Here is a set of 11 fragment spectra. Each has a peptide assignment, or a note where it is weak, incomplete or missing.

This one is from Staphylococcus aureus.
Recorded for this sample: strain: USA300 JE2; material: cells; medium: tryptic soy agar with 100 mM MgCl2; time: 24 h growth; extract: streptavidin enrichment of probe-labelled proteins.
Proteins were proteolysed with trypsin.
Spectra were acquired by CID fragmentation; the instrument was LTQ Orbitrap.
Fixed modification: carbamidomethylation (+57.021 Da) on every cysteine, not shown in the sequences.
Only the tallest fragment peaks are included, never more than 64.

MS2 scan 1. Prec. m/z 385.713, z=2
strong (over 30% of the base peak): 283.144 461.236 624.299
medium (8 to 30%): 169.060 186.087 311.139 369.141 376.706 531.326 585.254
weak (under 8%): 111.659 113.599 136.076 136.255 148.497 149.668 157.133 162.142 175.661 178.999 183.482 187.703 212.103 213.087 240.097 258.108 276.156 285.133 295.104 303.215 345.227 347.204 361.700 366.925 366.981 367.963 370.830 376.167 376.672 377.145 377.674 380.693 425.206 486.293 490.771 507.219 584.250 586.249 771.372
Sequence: no confident match

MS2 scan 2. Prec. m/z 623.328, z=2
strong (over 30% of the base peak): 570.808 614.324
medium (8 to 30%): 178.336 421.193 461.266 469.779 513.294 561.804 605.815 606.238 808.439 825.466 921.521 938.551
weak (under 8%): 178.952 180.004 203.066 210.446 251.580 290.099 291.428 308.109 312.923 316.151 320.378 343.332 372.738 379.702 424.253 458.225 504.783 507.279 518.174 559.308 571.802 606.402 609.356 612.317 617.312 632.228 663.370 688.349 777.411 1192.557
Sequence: none found

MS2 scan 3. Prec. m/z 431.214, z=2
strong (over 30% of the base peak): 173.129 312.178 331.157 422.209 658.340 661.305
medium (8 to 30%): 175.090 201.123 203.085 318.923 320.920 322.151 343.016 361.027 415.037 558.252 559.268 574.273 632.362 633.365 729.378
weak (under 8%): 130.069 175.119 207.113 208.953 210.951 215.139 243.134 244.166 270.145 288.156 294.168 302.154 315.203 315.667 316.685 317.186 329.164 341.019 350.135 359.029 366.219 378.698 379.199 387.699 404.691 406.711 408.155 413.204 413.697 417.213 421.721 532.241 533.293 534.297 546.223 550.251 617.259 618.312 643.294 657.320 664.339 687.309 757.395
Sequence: MAVEDAPK via the M+1 peak
Assignment confidence: speculative, 35%
Assignments: a2 (175.090) | b2 (203.085) | y2 (244.166) | b3 (302.154) | y3 (315.203) | y4-17 (413.204) | b5 (546.223) | y5 (559.268) | b6 (617.259) | y6 (658.340) | y7 (729.378)

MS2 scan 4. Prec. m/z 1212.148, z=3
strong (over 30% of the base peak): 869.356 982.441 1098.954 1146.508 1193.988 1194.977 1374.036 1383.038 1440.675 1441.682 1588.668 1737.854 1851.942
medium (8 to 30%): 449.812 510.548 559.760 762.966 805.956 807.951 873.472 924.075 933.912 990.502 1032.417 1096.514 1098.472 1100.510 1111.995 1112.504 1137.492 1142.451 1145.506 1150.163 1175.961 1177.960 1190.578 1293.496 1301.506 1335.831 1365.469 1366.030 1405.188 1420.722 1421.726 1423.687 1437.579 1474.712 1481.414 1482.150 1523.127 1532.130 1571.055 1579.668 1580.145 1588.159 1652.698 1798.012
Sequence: unidentified

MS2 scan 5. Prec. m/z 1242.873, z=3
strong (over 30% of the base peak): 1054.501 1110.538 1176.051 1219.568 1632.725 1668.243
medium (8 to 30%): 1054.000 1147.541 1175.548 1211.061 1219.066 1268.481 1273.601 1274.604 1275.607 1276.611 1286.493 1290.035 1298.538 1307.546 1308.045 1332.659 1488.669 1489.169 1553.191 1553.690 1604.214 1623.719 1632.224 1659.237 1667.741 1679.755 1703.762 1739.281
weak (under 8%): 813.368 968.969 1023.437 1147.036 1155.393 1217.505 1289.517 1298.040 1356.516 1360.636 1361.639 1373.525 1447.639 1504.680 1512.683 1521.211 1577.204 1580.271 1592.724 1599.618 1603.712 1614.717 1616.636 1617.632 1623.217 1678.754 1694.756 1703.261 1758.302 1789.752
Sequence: none found

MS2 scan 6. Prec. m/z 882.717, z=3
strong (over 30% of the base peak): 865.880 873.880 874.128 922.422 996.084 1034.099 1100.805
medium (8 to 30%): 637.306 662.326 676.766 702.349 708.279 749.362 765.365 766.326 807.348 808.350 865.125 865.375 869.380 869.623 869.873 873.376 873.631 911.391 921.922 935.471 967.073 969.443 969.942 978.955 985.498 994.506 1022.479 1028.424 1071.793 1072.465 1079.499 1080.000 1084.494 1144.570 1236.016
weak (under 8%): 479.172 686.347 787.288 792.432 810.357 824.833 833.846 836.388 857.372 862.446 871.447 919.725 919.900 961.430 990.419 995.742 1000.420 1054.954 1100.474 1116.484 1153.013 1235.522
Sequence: not identified

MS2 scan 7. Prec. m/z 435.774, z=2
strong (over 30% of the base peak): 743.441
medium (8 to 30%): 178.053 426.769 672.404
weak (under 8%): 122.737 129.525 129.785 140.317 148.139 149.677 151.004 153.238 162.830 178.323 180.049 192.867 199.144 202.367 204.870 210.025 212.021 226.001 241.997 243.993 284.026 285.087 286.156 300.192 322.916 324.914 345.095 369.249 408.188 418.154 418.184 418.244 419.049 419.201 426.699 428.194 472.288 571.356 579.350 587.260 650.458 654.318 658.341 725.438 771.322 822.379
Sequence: none found

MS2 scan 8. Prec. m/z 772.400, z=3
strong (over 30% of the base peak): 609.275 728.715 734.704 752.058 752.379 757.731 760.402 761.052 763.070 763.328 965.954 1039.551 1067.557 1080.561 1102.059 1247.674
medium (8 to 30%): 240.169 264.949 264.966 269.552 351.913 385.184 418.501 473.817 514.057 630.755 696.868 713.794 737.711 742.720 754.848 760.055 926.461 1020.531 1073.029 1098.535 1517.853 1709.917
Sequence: unidentified

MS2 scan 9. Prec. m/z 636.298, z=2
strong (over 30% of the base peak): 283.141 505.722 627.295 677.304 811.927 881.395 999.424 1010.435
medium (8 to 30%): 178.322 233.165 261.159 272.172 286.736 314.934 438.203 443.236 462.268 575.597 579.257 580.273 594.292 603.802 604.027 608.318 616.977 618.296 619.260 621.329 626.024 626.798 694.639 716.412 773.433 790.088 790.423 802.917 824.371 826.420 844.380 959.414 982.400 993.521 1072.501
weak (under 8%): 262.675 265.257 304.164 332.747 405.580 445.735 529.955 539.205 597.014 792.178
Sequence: LFEGFSM(ox)GNPR via the M+1 peak
Assignment confidence: good, 90%
Stretches of unproven order: S6-M7, G8-N9, P10-R11
Assignments: a2 (233.165) | b2 (261.159) | y2 (272.172) | y4 (443.236) | y9^2 (505.722) | y10^2 (579.257) | b5 (594.292) | parent-64^2 (603.802) | parent-18^2 (626.798) | parent-18^2 iso1 (627.295) | y6 (677.304) | y7 (824.371) | y8 (881.395) | b9-17 (982.400) | b9 (999.424) | y9 (1010.435)

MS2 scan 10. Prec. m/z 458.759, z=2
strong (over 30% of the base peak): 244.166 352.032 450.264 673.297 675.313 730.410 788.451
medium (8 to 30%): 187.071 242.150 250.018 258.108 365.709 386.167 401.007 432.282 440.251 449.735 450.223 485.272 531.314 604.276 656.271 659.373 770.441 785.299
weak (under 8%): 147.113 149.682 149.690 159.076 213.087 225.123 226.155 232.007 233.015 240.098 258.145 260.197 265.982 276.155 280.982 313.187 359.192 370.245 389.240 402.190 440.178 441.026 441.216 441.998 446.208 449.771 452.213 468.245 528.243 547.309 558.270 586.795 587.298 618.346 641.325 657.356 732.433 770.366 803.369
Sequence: QIASQIEK
Assignment confidence: fair, 75%
Assignments: y1 (147.113) | b2-17 (225.123) | b2 (242.150) | y2-18 (258.145) | y2 (276.155) | b3 (313.187) | y3 (389.240) | y5-17 (587.298) | y6-18 (657.356) | y7-18 (770.441) | y7 (788.451)

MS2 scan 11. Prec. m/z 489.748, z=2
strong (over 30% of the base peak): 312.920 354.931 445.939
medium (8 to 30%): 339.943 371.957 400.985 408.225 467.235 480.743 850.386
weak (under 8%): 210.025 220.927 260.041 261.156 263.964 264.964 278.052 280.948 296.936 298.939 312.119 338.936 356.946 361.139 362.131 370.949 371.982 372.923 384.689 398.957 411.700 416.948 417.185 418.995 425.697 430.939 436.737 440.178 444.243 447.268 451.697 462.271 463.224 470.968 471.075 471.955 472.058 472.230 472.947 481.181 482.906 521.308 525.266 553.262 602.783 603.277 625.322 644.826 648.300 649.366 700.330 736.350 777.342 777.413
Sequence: EAEQIFNK
Assignment confidence: fair, 80%
Assignments: y2 (261.156) | b3-18 (312.119) | y3 (408.225) | b4-18 (440.178) | parent-18^2 (480.743) | y4 (521.308) | b5-18 (553.262) | y5 (649.366) | b6-18 (700.330)